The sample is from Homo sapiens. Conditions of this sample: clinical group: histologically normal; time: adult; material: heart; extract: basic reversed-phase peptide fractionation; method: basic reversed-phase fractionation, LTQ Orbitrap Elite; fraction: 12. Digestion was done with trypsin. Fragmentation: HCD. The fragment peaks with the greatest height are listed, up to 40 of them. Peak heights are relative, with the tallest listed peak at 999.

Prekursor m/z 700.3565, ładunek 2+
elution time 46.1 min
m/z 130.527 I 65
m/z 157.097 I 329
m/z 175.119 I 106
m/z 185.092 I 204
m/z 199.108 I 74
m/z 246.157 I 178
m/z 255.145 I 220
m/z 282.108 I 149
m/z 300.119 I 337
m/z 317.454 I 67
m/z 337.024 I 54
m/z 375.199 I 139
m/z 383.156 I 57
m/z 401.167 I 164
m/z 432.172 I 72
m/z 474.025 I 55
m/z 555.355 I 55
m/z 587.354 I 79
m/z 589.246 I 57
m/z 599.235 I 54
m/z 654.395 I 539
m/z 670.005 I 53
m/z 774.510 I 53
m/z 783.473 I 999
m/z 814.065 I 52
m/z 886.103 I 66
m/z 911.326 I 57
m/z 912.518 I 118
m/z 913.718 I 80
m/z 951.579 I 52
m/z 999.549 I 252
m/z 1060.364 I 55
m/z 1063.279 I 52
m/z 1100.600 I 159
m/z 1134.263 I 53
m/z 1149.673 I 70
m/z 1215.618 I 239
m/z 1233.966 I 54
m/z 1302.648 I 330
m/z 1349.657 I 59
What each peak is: 175.12 y1, 246.16 y2, 375.20 y3, 587.35 y5, 783.47 y7, 912.52 y8, 999.55 y9, 1100.60 y10, 1215.62 y11, 1302.65 y12, 185.09 b2, 300.12 b3, 401.17 b4, 282.11 b3-H2O, 383.16 b4-H2O, 599.24 b6-H2O, 157.10 a2
Proposed peptide: PSDTSEPVLVEAR (99%)
Modifications: none
Protein match: Myomesin-2 (MYOM2, P54296)
Location: 898-910
Taxon: Homo sapiens
Measured neutral mass: 1398.698 Da
Order not shown by the fragments: P7-V8, L9-V10